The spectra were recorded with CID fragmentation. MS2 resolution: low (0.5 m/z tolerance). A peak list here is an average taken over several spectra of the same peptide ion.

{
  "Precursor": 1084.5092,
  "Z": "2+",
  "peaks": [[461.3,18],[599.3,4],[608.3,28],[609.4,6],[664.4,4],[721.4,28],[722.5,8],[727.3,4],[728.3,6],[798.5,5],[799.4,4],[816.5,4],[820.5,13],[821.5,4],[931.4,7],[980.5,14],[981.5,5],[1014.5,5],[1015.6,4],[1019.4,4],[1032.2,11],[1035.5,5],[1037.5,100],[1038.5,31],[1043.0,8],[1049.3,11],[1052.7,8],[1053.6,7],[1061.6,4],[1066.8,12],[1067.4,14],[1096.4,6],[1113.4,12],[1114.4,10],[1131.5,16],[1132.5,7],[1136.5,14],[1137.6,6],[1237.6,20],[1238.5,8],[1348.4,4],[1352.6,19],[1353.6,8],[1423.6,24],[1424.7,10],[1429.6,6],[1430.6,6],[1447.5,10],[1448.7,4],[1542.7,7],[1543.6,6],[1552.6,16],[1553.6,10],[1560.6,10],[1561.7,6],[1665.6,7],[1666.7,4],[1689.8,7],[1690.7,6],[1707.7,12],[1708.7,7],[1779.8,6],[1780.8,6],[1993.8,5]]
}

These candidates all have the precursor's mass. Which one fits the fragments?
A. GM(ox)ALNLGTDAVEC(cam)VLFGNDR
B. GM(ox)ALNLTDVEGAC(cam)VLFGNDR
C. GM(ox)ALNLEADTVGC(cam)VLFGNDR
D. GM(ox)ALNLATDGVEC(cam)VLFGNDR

Pick C, GM(ox)ALNLEADTVGC(cam)VLFGNDR.

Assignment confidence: firm, 99%
Interpreted peaks:
461.3	y4+
608.3	y5+
721.4	y6+
820.5	y7+
980.5	y8+
1037.5	y9+
1136.5	y10+
1237.6	y11+
1352.6	y12+
1423.6	y13+
1552.6	y14+
1665.6	y15+
1779.8	y16+
816.5	b8+
931.4	b9+
1032.2	b10+
1131.5	b11+
1348.4	b13+
1447.5	b14+
1560.6	b15+
1707.7	b16+
1993.8	b19+
1019.4	y9-H2O+
599.3	b6-NH3+
727.3	b7-H2O+
728.3	b7-NH3+
798.5	b8-H2O+
1014.5	b10-H2O+
1113.4	b11-H2O+
1429.6	b14-H2O+
1542.7	b15-H2O+
1689.8	b16-H2O+
609.4	y5+ isotope
722.5	y6+ isotope
821.5	y7+ isotope
981.5	y8+ isotope
1038.5	y9+ isotope
1114.4	b11-H2O+ isotope
1132.5	b11+ isotope
1137.6	y10+ isotope
1238.5	y11+ isotope
1353.6	y12+ isotope
1424.7	y13+ isotope
1448.7	b14+ isotope
1553.6	y14+ isotope
1561.7	b15+ isotope
1666.7	y15+ isotope
1708.7	b16+ isotope
1780.8	y16+ isotope